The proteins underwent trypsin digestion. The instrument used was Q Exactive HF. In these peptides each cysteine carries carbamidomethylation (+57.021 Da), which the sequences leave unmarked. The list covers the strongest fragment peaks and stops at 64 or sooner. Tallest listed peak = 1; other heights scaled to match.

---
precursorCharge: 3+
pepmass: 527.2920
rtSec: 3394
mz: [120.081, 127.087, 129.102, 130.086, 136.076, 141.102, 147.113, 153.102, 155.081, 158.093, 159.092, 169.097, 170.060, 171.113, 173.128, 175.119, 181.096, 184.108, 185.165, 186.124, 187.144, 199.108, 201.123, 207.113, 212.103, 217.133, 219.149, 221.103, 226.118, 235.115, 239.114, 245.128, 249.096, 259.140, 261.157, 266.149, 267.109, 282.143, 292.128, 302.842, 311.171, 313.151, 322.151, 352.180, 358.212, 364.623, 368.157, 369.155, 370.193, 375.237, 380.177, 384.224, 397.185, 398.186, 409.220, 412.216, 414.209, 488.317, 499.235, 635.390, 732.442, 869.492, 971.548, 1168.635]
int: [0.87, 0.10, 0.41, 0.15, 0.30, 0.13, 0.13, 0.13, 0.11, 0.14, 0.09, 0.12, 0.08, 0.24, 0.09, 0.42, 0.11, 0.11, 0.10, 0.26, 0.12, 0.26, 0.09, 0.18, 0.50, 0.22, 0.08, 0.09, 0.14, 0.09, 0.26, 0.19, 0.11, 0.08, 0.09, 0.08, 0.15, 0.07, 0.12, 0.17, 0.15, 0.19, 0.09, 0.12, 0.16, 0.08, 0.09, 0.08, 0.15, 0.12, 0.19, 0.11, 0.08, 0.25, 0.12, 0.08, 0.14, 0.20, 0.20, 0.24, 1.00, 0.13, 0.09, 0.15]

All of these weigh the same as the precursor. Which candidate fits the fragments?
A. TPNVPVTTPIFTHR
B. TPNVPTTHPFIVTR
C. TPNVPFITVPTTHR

B - TPNVPTTHPFIVTR.

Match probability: 0.99
Peak labels: y(1) (175.119), y(3) (375.237), y(4) (488.317), y(5) (635.390), y(6) (732.442), y(7) (869.492), y(10) (1168.635), b(2) (199.108), b(3) (313.151), b(4) (412.216), y(1)-NH3 (158.093), y(2)-NH3 (259.140), y(3)-NH3 (358.212), b(2)-H2O (181.096), a(2) (171.113), a(4) (384.224), int(PNV) (311.171), F immonium (120.081)